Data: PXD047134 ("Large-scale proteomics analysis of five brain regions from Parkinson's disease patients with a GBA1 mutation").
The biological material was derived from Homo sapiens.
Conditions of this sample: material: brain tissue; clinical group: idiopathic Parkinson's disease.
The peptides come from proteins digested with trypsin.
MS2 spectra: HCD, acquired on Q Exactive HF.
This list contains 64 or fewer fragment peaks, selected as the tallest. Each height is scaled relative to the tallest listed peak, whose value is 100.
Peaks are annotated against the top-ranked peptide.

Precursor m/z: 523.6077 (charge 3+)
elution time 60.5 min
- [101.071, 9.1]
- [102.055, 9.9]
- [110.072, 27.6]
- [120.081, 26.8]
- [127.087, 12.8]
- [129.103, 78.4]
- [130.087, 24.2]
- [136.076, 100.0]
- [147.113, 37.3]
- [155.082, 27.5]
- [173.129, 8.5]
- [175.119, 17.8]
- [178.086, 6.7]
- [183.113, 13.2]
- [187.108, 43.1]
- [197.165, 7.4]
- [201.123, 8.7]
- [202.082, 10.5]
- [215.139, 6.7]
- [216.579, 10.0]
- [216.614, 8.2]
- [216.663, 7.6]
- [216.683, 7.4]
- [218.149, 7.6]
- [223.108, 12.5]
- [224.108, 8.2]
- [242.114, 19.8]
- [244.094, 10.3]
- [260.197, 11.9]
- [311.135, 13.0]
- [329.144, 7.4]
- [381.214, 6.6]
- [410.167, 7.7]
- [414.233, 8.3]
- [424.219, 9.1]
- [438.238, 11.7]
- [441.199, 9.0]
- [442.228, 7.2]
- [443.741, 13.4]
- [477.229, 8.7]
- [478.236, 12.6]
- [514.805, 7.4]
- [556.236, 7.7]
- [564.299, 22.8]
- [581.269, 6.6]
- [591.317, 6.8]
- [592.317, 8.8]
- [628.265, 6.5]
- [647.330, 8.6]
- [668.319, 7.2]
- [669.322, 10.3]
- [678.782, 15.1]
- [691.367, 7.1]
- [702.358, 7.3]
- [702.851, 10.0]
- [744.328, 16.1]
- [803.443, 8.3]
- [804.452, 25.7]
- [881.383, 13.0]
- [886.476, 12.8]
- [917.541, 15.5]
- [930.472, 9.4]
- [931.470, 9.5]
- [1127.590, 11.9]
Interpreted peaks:
147.113  y1
218.149  y2
381.214  y3
886.476  y8
443.741  y8++
1127.590  y11
564.299  y11++
155.082  b2
242.114  b3
329.144  b4
442.228  b5
129.103  y1-H2O
130.087  y1-NH3
201.123  y2-NH3
311.135  b4-H2O
424.219  b5-H2O
702.851  b15-H2O++
127.087  a2
414.233  a5
215.139  int. TI
110.072  H immonium
136.076  Y immonium
Best candidate: PGSSIPGSPGHTIYAK
Confidence: secure, 99%
Other candidates: none found
Mods: none
Chemical formula: C70H109N19O22
Monoisotopic mass: 1567.7995 Da
Precursor error: +1.2 ppm
Backbone bonds with an ion: 8 of 15
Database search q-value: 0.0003
Protein: Actin-binding LIM protein 1 (ABLIM1, O14639)
Neutral mass: 1567.801 Da
Residues whose order the peaks leave open: P1-G2, P6-S8, P9-I13